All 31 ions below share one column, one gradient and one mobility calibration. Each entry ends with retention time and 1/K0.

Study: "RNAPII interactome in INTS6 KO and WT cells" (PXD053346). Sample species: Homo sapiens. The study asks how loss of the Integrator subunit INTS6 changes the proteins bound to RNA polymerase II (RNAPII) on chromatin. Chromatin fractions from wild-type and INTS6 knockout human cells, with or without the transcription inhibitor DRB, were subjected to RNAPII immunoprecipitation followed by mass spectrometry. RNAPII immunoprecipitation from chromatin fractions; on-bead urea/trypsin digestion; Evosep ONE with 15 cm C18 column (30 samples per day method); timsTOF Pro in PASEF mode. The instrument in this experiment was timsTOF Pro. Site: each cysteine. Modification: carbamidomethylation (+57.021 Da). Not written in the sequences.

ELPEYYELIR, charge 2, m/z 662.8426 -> 1/K0 0.932, RT 32.4 min
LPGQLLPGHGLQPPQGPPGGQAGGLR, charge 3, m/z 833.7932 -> 1/K0 0.965, RT 27.3 min
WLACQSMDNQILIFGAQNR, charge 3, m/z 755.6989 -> 1/K0 0.958, RT 37.7 min
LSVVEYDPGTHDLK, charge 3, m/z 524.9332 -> 1/K0 0.802, RT 21.1 min
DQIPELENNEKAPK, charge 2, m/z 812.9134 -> 1/K0 1.049, RT 16.1 min
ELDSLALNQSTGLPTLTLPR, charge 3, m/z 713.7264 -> 1/K0 0.995, RT 39.6 min
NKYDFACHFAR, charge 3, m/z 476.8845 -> 1/K0 0.779, RT 16.5 min
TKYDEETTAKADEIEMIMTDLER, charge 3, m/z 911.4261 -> 1/K0 0.974, RT 37.1 min
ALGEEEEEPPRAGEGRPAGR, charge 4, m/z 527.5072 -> 1/K0 0.818, RT 10.4 min
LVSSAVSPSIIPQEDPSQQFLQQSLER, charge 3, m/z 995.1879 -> 1/K0 1.026, RT 37.1 min
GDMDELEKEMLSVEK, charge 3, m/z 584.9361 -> 1/K0 0.804, RT 32.8 min
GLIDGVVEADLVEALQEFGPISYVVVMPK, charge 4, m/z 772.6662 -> 1/K0 1.008, RT 43.1 min
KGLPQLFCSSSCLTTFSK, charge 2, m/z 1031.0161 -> 1/K0 1.183, RT 30.9 min
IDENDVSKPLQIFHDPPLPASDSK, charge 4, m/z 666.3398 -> 1/K0 0.890, RT 30.1 min
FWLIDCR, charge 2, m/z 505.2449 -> 1/K0 0.841, RT 33.1 min
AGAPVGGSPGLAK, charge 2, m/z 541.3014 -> 1/K0 0.830, RT 12.7 min
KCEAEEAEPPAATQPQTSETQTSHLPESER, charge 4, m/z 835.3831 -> 1/K0 0.844, RT 14.0 min
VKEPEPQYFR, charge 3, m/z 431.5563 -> 1/K0 0.751, RT 15.2 min
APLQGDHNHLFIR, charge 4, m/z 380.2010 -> 1/K0 0.714, RT 17.1 min
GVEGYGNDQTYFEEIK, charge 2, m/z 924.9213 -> 1/K0 1.079, RT 26.8 min
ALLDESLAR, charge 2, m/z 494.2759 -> 1/K0 0.814, RT 22.5 min
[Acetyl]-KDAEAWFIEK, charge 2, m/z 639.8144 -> 1/K0 0.915, RT 20.7 min
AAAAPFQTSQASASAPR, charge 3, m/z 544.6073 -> 1/K0 0.822, RT 16.1 min
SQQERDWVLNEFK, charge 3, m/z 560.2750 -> 1/K0 0.779, RT 26.6 min
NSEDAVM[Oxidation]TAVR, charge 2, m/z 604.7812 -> 1/K0 0.856, RT 11.9 min
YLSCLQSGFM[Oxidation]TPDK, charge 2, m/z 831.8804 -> 1/K0 1.046, RT 24.7 min
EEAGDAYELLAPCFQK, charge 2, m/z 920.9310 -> 1/K0 1.087, RT 33.1 min
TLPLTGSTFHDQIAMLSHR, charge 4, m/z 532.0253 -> 1/K0 0.828, RT 29.9 min
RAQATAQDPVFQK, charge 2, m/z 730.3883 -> 1/K0 0.980, RT 11.8 min
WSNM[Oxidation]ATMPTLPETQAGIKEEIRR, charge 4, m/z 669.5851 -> 1/K0 0.897, RT 25.3 min
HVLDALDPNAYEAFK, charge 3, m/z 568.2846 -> 1/K0 0.890, RT 30.6 min